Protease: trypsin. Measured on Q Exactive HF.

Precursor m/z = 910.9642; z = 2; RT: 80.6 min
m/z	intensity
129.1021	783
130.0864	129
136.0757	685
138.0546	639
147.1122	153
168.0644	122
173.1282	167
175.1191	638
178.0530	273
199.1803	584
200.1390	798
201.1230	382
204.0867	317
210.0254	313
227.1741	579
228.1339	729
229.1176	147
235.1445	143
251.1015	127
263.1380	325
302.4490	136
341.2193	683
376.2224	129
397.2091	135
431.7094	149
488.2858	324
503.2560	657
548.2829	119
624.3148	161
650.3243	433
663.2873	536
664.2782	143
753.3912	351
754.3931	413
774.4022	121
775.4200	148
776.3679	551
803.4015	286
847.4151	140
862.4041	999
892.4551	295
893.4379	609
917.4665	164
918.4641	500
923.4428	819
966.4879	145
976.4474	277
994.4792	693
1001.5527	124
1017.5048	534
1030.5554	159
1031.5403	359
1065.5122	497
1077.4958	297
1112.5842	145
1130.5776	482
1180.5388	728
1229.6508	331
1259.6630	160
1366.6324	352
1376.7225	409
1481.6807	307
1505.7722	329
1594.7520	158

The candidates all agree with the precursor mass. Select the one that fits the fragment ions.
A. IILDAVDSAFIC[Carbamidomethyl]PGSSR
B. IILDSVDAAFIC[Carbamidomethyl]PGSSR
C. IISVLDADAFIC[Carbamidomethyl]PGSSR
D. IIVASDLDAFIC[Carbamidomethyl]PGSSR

Answer: B
For the b and y ions, the match counts are 10 for A, 12 for B, 9 for C and 8 for D.

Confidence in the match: 99%
Peak identities: 175.1191 (y1), 199.1803 (a2), 227.1741 (b2), 503.2560 (y5), 663.2873 (y6), 776.3679 (y7), 923.4428 (y8), 976.4474 (y9-H2O), 994.4792 (y9), 1065.5122 (y10), 1180.5388 (y11), 1366.6324 (y13), 1481.6807 (y14), 1594.7520 (y15)